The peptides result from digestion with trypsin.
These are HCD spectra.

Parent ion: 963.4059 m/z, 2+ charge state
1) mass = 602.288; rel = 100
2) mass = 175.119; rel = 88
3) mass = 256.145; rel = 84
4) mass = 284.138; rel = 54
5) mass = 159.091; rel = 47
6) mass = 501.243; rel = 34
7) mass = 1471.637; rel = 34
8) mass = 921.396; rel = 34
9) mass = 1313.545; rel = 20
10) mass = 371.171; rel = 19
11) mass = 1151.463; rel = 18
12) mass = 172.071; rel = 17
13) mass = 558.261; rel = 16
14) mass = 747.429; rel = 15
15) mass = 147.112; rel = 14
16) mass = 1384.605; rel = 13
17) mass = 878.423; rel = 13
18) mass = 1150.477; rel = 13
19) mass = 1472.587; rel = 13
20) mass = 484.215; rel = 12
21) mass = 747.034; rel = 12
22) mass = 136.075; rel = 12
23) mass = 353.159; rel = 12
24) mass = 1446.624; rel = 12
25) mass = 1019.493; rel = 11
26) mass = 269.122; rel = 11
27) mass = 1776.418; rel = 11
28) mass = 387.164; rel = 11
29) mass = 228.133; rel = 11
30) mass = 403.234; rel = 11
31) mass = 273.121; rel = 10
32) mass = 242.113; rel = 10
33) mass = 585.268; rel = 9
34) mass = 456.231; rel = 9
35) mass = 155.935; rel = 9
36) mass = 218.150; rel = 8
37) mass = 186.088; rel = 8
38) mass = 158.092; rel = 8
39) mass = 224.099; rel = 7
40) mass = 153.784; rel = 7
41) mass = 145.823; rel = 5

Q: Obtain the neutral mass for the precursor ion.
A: 1924.797 Da, from (m/z − 1.00728) × 2.

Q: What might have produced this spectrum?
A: {"GNPWSAYGGDFGDTPNDR": 0.99}

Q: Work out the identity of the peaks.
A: 136.075 Y immonium, 158.092 y1-NH3, 159.091 W immonium, 172.071 b2, 175.119 y1, 256.145 int PW-CO, 269.122 b3, 273.121 y2-NH3, 284.138 int PW, 353.159 int PWS-H2O, 371.171 int PWS, 387.164 y3-NH3, 484.215 y4-NH3, 501.243 y4, 585.268 y5-NH3, 602.288 y5, 921.396 y8, 1150.477 y11, 1313.545 y12, 1471.637 y14

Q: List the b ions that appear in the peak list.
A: b2 and b3.